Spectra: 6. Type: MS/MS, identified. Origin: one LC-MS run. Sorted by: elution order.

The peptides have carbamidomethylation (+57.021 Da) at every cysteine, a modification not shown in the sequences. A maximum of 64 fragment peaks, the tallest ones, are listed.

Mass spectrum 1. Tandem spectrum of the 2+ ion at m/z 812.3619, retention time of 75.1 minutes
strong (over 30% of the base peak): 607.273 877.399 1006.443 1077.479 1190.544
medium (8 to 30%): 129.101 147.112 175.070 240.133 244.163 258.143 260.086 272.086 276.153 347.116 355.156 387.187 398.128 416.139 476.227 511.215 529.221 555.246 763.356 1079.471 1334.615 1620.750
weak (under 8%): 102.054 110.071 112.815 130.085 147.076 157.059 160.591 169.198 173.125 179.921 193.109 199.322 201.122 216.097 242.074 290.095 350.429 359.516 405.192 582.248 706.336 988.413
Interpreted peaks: immonium E at 102.054, y1-H2O at 129.101, y1-NH3 at 130.085, a2 at 147.076, y1 at 147.112, b2-H2O at 157.059, internal SL-CO at 173.125, b2 at 175.070, internal SL at 201.122, internal SDG-H2O at 242.074, y2-H2O at 258.143, internal SDG at 260.086, b3-H2O at 272.086, y2 at 276.153, b3 at 290.095, b4 at 347.116, y3-H2O at 387.187, y3 at 405.192, b5-H2O at 416.139, y4 at 476.227, b6-H2O at 529.221, y5 at 607.273, y6 at 706.336, y7 at 763.356, y8 at 877.399, y9 at 1006.443, y10 at 1077.479, y13 at 1334.615
Peptide: SSDGSLAENGVMAEEK - very strong
Protein match: Constitutive coactivator of PPAR-gamma-like protein 1 (FAM120A, Q9NZB2)
Order not fixed by the main ion series: S5-L6

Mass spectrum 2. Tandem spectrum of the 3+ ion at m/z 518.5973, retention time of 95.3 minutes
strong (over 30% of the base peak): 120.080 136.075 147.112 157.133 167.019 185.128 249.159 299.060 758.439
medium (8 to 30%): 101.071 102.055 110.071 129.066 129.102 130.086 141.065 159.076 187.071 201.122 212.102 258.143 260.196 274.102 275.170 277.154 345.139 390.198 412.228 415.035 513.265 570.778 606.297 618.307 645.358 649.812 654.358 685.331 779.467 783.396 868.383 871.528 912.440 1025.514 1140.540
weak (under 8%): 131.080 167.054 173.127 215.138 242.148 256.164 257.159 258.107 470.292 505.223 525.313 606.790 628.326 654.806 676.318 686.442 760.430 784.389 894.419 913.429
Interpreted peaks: immonium Q at 101.071, immonium E at 102.055, immonium H at 110.071, y1-H2O at 129.102, y1-NH3 at 130.086, y1 at 147.112, a2 at 157.133, b2 at 185.128, b3 at 256.164, y2-H2O at 257.159, y2-NH3 at 258.143, internal SAD at 274.102, y2 at 275.170, internal ASAD at 345.139, y3 at 412.228, y8++ at 513.265, y4 at 525.313, y9++ at 570.778, y10++ at 606.297, y11++ at 649.812, y5 at 654.358, y12-H2O++ at 676.318, y12++ at 685.331, y6 at 783.396, y7-H2O at 894.419, y7 at 912.440, y8 at 1025.514, y9 at 1140.540
Peptide: ALASADLEEEIHQK - very strong
Protein match: RNA-binding protein 34 (RBM34, P42696)
Order not fixed by the main ion series: A1-L2

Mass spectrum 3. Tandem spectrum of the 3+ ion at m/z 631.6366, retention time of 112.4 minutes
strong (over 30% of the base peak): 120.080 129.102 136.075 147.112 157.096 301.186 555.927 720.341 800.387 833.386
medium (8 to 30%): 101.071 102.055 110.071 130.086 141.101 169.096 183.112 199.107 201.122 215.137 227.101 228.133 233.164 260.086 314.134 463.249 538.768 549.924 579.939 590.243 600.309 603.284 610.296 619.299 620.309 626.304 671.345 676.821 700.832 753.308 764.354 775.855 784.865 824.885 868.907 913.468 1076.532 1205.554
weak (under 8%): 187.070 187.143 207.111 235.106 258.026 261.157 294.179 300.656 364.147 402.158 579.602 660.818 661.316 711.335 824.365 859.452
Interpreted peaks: immonium E at 102.055, immonium H at 110.071, immonium F at 120.080, a2 at 129.102, y1-NH3 at 130.086, immonium Y at 136.075, internal AP-CO at 141.101, y1 at 147.112, b2 at 157.096, internal AP at 169.096, internal PE-CO at 199.107, internal SF-CO at 207.111, internal PE at 227.101, b3 at 228.133, internal SF at 235.106, y6++ at 300.656, internal PES at 314.134, internal ESF at 364.147, y5 at 463.249, y10++ at 538.768, y15+++ at 555.927, y16+++ at 579.602, y16+++ iso1 at 579.939, internal PESFE at 590.243, y6 at 600.309, y11++ at 603.284, y7 at 671.345, y12++ at 676.821, y13-H2O++ at 711.335, y13++ at 720.341, internal PESFEY at 753.308, y14-H2O++ at 775.855, y14++ at 784.865, y8 at 800.387, y15-NH3++ at 824.885, y15++ at 833.386, y16++ at 868.907, y9 at 913.468, y10 at 1076.532
Peptide: GVAPESFEYIEAHGTGTK - very strong
Protein match: Fatty acid synthase (FASN, P49327)
Order not fixed by the main ion series: G1-V2, G14-T17

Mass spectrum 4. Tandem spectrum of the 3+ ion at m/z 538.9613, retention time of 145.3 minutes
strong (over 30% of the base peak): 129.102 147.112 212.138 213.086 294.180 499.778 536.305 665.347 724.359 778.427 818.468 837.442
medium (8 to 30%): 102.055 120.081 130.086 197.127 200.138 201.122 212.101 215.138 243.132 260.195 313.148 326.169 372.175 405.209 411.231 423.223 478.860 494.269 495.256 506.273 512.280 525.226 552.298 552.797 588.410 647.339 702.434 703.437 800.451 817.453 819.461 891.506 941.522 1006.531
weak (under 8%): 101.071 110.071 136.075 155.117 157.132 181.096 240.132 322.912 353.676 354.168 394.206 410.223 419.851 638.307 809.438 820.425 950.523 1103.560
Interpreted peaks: immonium E at 102.055, immonium F at 120.081, y1-H2O at 129.102, y1-NH3 at 130.086, y1 at 147.112, b2 at 200.138, internal PN at 212.101, internal PD at 213.086, internal LE-CO at 215.138, internal LE at 243.132, y2 at 294.180, internal PNT at 313.148, internal PDI at 326.169, b7-H2O++ at 353.676, b7-NH3++ at 354.168, internal EIE at 372.175, b4-NH3 at 394.206, y3-H2O at 405.209, b8-H2O++ at 410.223, b4 at 411.231, y3 at 423.223, b5-H2O at 494.269, b5-NH3 at 495.256, b5 at 512.280, internal PNTPD at 525.226, y4 at 536.305, y9++ at 552.298, y9++ iso1 at 552.797, internal PNTPDI at 638.307, y5-H2O at 647.339, y5 at 665.347, b7 at 724.359, y6 at 778.427, b8-NH3 at 820.425, b8 at 837.442, y7 at 891.506, b9 at 950.523, y8 at 1006.531
Peptide: KAPNTPDILEIEFK - very strong
Protein match: Argininosuccinate synthase (ASS1, P00966)
Order not fixed by the main ion series: K1-A2, P3-N4

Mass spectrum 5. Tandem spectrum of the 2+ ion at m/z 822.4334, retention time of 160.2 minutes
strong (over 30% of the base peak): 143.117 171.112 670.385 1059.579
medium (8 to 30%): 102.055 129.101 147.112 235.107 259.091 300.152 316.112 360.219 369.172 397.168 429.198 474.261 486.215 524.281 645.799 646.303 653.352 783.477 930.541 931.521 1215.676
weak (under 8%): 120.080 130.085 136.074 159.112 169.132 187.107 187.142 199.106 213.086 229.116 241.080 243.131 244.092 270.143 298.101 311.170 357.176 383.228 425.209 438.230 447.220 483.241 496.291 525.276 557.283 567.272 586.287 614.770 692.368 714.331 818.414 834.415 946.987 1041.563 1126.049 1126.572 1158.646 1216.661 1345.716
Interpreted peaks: immonium E at 102.055, immonium F at 120.080, y1-H2O at 129.101, y1-NH3 at 130.085, a2 at 143.117, y1 at 147.112, b2 at 171.112, internal VE at 229.116, internal EE-H2O at 241.080, internal LE at 243.131, internal EE at 259.091, internal EEG-H2O at 298.101, b3 at 300.152, internal PVN at 311.170, internal EEG at 316.112, y3 at 360.219, internal PVNN at 425.209, b4 at 429.198, y4 at 474.261, b5 at 486.215, internal PVNNV at 524.281, b6-H2O at 567.272, y6-NH3 at 653.352, y6 at 670.385, b7 at 714.331, y7 at 783.477, y8 at 930.541, y9-H2O at 1041.563, y9 at 1059.579, y10 at 1158.646, y11 at 1215.676
Peptide: GLEEGVEFLPVNNVK - very strong
Protein match: Suppressor of tumorigenicity 14 protein (ST14, Q9Y5Y6)
Order not fixed by the main ion series: G1-L2, P10-V11, N13-V14

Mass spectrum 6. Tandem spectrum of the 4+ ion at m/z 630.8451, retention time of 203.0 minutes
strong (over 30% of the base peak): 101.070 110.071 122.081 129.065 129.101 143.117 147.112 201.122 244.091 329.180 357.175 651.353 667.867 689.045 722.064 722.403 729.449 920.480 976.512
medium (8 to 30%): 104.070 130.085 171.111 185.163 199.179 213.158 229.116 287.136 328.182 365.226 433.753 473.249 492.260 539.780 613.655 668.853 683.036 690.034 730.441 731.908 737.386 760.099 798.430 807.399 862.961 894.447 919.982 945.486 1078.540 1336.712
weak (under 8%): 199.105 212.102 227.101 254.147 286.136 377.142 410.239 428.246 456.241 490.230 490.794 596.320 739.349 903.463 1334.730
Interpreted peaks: a2 at 101.070, immonium H at 110.071, b2 at 129.065, y1-H2O at 129.101, y1-NH3 at 130.085, y1 at 147.112, internal PT-CO at 171.111, internal LV-CO at 185.163, internal PT at 199.105, internal TV at 201.122, internal LV at 213.158, internal PE at 227.101, internal DL at 229.116, b3 at 244.091, internal DLV at 328.182, a4 at 329.180, b4 at 357.175, y7++ at 365.226, internal DNF at 377.142, a5 at 428.246, y8++ at 433.753, b5 at 456.241, internal LDNF at 490.230, y16+++ at 613.655, y17+++ at 651.353, y12++ at 667.867, y18+++ at 689.045, y19+++ at 722.064, y19+++ iso1 at 722.403, y7 at 729.449, y13++ at 731.908, b9-NH3 at 894.447, y16++ at 919.982, y17++ at 976.512, y12 at 1334.730
Peptide: GADLVLLDNFKPEELHPTATVLK - very strong
Protein match: Nicotinate-nucleotide pyrophosphorylase [carboxylating] (QPRT, Q15274)
Order not fixed by the main ion series: G1-A2, D8-F10, P12-L15, P17-L22

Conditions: The sample was taken from Homo sapiens. Proteomes of microdissected cells from formalin-fixed paraffin-embedded human colorectal normal mucosa, adenoma and cancer were compared. The design supports comparison of disease groups across patients, with several runs per patient sample. Sample conditions: material: colorectal tissue, microdissected cells (FFPE); clinical group: adenoma. Tandem mass spectra were obtained by HCD.